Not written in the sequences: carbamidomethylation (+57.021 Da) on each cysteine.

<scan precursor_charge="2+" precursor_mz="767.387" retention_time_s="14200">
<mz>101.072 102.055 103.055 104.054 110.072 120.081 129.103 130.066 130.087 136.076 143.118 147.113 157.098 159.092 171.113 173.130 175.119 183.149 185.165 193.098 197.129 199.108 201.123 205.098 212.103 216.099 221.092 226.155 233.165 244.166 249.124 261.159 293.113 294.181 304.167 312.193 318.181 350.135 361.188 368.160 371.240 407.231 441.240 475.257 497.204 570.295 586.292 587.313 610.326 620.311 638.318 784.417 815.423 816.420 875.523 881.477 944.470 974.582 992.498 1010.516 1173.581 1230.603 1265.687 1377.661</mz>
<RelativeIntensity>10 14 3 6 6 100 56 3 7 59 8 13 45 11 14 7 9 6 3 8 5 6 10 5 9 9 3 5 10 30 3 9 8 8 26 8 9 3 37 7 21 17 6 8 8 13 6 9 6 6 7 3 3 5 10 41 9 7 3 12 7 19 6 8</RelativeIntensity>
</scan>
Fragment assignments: y1+ +K at 147.113, y2+ +P at 244.166, y3+ +Y at 407.231, y4+ +Y at 570.295, y6+ +TI at 784.417, y7+ +P at 881.477, y7++ at 441.240, y8+ +E at 1010.516, y9+ +Y at 1173.581, y10+ +G at 1230.603, y11+ +F at 1377.661, b1+ +[Carbamyl]-L at 157.098, b2+ +F at 304.167, b3+ +G at 361.188, y1-NH3+ at 130.087, y2-H2O+ at 226.155, y8-H2O+ at 992.498, a1+ at 129.103, int. PT-CO at 171.113, int. GY-CO at 193.098, int. PT at 199.108, int. FG at 205.098, int. GY at 221.092, int. YE at 293.113, int. PTI-H2O at 294.181, int. PTI at 312.193, int. GYE at 350.135, int. FGY at 368.160, int. PTIY at 475.257, int. FGYE at 497.204, int. PTIYY at 638.318, immonium E at 102.055, immonium F at 120.081, immonium Y at 136.076
Putative peptide: [Carbamyl]-LFGYEPTIYYPK (secure)
Chemical formula: C76H104N14O20
Calculated monoisotopic mass: 1532.7551 Da
Intensity explained: 73%
Bond coverage: 10 of 11
Residues the ladder does not order: T7-I8

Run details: Taxonomy: Homo sapiens. Sample conditions: material: cell line; strain: IGROV1CP. Enzymatic digestion was performed using trypsin. The data were collected using HCD fragmentation.